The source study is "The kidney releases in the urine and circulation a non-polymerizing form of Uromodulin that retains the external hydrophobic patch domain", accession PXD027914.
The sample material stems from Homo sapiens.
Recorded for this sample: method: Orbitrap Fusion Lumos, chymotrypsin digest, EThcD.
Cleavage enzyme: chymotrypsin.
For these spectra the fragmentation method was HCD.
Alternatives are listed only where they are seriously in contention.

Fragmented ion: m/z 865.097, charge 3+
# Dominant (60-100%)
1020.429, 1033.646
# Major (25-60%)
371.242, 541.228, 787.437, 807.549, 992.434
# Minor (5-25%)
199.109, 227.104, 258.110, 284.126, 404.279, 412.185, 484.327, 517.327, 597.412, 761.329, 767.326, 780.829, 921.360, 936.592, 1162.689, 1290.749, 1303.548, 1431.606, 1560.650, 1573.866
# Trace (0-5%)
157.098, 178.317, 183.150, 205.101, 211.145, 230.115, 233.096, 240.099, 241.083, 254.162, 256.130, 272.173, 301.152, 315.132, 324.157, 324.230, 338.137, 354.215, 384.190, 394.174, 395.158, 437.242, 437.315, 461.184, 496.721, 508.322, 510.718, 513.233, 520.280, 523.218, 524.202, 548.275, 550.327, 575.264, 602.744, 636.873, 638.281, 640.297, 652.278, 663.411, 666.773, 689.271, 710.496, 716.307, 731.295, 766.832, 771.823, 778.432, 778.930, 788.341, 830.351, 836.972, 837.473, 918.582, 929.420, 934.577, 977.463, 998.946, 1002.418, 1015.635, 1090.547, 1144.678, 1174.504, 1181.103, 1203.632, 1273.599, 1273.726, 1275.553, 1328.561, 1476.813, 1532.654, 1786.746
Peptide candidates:
  TMADRGEC[+57.0215]VPGEQEPEPILIPRV, confident, 99%
Modifications: carbamidomethylation on C8 | Elemental formula: C110H181N31O37S2 | Explained intensity: 91% | Bonds covered: 16 of 22 | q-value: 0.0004 | Protein match: Protein AMBP (AMBP, P02760) | Precursor neutral mass: 2592.269 Da | Termini: one end was not made by the enzyme | Order not fixed by the main ion series: T1-M2, A3-R5, G6-E7, P21-V23
Annotated peaks: 1033.646 y9, 1020.429 b9, 807.549 y7, 371.242 y3, 992.434 a9, 541.228 int. PGEQE, 787.437 y14²⁺, 1560.650 b14, 404.279 y7²⁺, 597.412 y5, 412.185 int. PGEQ, 484.327 y4, 1303.548 b12, 1162.689 y10, 227.104 int. EP, 284.126 int. PGE, 921.360 b8, 517.327 y9²⁺, 780.829 b14²⁺, 1290.749 y11, 1573.866 y14, 258.110 int. EQ, 761.329 b7, 1431.606 b13, 936.592 y8, 199.109 int. EP-CO, 778.930 y14-NH3²⁺, 183.150 int. PI-CO, 778.432 y14-H2O²⁺, 1174.504 b11, 211.145 int. PI, 710.496 y6, 205.101 a2, 1532.654 a14, 1786.746 b16, 324.230 int. PIL, 240.099 int. EQ-H2O, 1476.813 y13, 638.281 int. PGEQEP, 716.307 b13²⁺, 636.873 y11-H2O²⁺, 1181.103 y21²⁺, 652.278 b12²⁺, 233.096 b2, 1273.726 y11-NH3, 437.242 int. PEPI, 461.184 b8²⁺, 550.327 int. PEPIL, 324.157 int. PEP, 1002.418 b9-H2O, 1144.678 y10-H2O, 663.411 int. PEPILI, 575.264 b5, 508.322 y9-H2O²⁺, 354.215 y3-NH3, 230.115 int. EQ-CO, 771.823 b14-H2O²⁺, 1275.553 a12, 510.718 b9²⁺, 837.473 y15²⁺ isotope, 315.132 int. GEQ, 437.315 int. PILI, 998.946 b18²⁺, 1015.635 y9-H2O, 254.162 int. PR, 918.582 y8-H2O, 836.972 y15²⁺